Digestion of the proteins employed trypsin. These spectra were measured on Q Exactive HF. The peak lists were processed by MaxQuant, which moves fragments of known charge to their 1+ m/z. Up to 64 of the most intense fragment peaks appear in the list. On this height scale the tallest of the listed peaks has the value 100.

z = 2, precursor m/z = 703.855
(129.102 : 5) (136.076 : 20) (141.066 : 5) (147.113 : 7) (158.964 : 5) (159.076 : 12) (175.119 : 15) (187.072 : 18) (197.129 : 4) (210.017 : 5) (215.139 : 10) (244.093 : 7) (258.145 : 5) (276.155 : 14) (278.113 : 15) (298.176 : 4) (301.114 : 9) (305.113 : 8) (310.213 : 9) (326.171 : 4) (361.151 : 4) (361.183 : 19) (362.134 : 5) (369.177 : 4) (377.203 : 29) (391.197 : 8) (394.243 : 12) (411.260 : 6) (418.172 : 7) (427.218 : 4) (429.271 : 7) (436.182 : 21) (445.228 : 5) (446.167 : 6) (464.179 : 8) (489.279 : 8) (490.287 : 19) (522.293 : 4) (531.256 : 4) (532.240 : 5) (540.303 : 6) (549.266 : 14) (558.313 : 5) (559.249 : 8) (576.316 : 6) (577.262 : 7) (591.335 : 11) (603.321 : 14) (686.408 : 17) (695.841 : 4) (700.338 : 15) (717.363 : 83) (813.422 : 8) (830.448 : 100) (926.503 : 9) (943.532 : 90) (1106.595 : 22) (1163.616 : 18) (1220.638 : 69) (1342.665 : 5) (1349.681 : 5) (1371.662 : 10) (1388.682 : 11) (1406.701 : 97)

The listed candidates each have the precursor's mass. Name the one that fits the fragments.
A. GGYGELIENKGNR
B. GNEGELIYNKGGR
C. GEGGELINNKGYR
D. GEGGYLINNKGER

D, GEGGYLINNKGER.

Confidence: 0.99
Fragment ions:
mz,ion
830.45,y7
1406.70,precursor
943.53,y8
717.36,y6
1220.64,y11
1106.60,y9
436.18,a5
136.08,Y immonium
361.18,y3
187.07,b2
1163.62,y10
700.34,y6-NH3
278.11,internal GGY
175.12,y1
603.32,y5
549.27,a6
159.08,a2
926.50,y8-NH3
301.11,b4
464.18,b5
391.20,internal GGYL
489.28,y4
559.25,b6-H2O
813.42,y7-NH3
244.09,b3
577.26,b6
446.17,b5-H2O
1349.68,y12